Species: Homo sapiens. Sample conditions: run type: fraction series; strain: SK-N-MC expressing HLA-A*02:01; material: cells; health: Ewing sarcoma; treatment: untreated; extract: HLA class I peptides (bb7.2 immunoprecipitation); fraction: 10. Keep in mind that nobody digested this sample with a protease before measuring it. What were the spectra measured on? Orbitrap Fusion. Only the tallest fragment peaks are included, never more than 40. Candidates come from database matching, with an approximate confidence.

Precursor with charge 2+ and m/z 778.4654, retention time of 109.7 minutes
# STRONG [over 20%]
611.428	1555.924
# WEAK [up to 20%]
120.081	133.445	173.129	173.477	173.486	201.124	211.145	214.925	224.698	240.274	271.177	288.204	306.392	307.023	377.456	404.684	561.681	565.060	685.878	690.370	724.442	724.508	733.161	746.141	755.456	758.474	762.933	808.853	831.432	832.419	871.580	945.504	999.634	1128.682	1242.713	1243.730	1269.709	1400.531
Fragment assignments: 1555.924 prec; 611.428 y5; 871.580 y7; 724.508 y6; 999.634 y8; 1128.682 y9; 945.504 b8; 173.129 a2; 201.124 b2; 288.204 y2; 1242.713 y10; 211.145 internal LP; 832.419 b7; 120.081 imm. F; 271.177 y2-NH3
Possible identities:
- SLLNEQFLPLIRL - confident
Mods: none | Calculated mass: 1554.9134 Da | Precursor error: +1.9 ppm | Backbone bonds with an ion: 8 of 12 | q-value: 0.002 | Precursor neutral mass: 1554.916 Da